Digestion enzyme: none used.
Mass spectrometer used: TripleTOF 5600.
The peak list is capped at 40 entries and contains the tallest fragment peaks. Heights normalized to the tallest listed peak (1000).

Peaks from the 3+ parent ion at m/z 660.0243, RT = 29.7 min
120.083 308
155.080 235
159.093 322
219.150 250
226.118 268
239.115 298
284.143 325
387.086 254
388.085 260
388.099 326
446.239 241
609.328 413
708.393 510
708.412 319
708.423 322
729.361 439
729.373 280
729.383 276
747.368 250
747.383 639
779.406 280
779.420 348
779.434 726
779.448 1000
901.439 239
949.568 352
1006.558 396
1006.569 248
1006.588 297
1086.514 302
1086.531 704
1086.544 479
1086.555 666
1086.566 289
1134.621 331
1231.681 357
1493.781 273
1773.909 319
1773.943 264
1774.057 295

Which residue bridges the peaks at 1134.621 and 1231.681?
Spacing 97.060 -> proline (P), residue mass 97.053.

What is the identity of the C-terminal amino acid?
Serine, i.e. S.

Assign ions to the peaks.
609.328: y5
708.412: y6
779.448: y7
1006.569: y10
1134.621: y12
1231.681: y13
284.143: b2
747.383: b7
901.439: b9
1086.531: b12
1773.943: b18
729.373: b7-H2O
226.118: int. PGA
120.083: imm. F
159.093: imm. W

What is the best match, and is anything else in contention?
WPPPPATPGAGGLAVRTFVS (almost certain)